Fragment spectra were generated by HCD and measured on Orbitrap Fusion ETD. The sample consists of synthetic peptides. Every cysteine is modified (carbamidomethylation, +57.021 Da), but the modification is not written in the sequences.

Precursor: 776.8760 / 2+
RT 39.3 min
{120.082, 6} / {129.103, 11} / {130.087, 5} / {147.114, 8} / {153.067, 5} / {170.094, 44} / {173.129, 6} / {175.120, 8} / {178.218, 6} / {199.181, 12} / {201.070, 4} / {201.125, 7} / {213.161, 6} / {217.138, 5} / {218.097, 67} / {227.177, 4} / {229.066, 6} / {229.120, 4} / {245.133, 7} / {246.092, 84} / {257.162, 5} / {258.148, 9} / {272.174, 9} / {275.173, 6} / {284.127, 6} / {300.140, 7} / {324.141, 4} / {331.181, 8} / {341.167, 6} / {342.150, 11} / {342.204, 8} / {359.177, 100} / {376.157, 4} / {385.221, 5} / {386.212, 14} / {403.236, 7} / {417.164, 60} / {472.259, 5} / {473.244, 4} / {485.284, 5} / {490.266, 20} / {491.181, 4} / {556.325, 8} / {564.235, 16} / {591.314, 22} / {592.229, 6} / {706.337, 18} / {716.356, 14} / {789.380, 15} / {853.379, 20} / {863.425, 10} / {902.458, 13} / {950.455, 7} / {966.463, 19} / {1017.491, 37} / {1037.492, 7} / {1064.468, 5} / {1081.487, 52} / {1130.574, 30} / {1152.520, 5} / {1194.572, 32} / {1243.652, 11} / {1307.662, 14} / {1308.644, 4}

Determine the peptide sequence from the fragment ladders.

Converting the precursor at m/z 776.8760 (2+) to neutral mass gives 1551.737 Da.

The y-ion series, read from the C-terminus, with a start of 19.018 (water plus a proton):
y1 147.114: +128.096 = K
y2 275.173: +128.059 = Q
y3 403.236: +128.063 = Q
y4 490.266: +87.030 = S
y5 591.314: +101.048 = T
y6 706.337: +115.023 = D
y7 853.379: +147.042 = M(+15.99)
y8 966.463: +113.084 = L/I
y9 1081.487: +115.024 = D
y10 1194.572: +113.085 = L/I
y11 1307.662: +113.090 = L/I
Final y -> MH+: 245.08 = a gap consistent with M + N

Here is the b series, read from the N-terminus and starting from a proton (1.007):
b2 246.092: +245.085 = a gap consistent with M + N
b3 359.177: +113.085 = L/I
b4 472.259: +113.082 = L/I

That gives [245.085]LLDLM[+15.9949]DTSQQK; these steps do not settle the rest. Mass does not tell L from I, so L stands for either.

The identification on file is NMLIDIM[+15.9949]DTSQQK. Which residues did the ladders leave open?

245.085: NM, 245.083 by calculation
Whole peptide: calculated 1551.727 Da, measured 1551.737.

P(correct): 99%
Matched peaks:
m/z 147.11: y1
m/z 275.17: y2
m/z 403.24: y3
m/z 490.27: y4
m/z 591.31: y5
m/z 706.34: y6
m/z 853.38: y7
m/z 966.46: y8
m/z 1081.49: y9
m/z 1194.57: y10
m/z 1307.66: y11
m/z 246.09: b2
m/z 359.18: b3
m/z 472.26: b4
m/z 129.10: y1-H2O
m/z 130.09: y1-NH3
m/z 257.16: y2-H2O
m/z 258.15: y2-NH3
m/z 385.22: y3-H2O
m/z 473.24: y4-NH3
m/z 789.38: y7-CH4SO
m/z 902.46: y8-CH4SO
m/z 1017.49: y9-CH4SO
m/z 1064.47: y9-NH3
m/z 1130.57: y10-CH4SO
m/z 1243.65: y11-CH4SO
m/z 229.07: b2-NH3
m/z 341.17: b3-H2O
m/z 342.15: b3-NH3
m/z 218.10: a2
m/z 331.18: a3
m/z 199.18: int(LI-CO)
m/z 201.13: int(ID-CO)
m/z 217.14: int(ML-CO)
m/z 227.18: int(LI)
m/z 229.12: int(ID)
m/z 245.13: int(ML)
m/z 342.20: int(LID)
m/z 376.16: int(DIM[+15.9949])
m/z 491.18: int(DIM[+15.9949]D)
m/z 1308.64: y11 13C